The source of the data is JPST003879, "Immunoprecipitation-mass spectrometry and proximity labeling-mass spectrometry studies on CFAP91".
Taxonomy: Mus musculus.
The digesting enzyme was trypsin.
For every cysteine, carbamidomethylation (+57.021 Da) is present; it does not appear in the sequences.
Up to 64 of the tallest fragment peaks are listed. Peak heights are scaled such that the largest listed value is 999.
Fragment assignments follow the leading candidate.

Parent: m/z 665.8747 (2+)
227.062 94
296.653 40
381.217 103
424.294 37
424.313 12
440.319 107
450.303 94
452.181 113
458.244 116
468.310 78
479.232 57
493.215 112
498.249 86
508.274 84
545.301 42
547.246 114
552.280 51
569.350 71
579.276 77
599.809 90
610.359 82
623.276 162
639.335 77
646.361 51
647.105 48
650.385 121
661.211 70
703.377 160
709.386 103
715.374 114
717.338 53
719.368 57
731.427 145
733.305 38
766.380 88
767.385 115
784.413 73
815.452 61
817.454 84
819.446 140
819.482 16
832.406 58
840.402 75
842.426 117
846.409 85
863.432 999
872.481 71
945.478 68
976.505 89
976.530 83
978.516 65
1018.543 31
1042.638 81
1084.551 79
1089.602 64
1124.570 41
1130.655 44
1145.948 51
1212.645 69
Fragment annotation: 381.217 (y3), 552.280 (y5), 766.380 (y7), 863.432 (y8), 976.530 (y9), 1089.602 (y10), 545.301 (y10^2), 468.310 (b4), 846.409 (y8-NH3), 450.303 (b4-H2O), 819.446 (b8-NH3), 440.319 (a4)
Interpretation: LQILPVDGNPHK
Certainty: 99%
Formula: C60H99N17O17
Theoretical neutral mass: 1329.7405 Da
Mass error: -4.2 ppm
Matched intensity: 34%
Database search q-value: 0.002
Protein match: Cilia- and flagella-associated protein 251 (Cfap251, E9Q743)
Protein positions: 1022-1033
Species: Mus musculus
Precursor neutral mass: 1329.735 Da
Residues whose order the peaks leave open: L1-Q2, V6-D7, G8-N9, P10-K12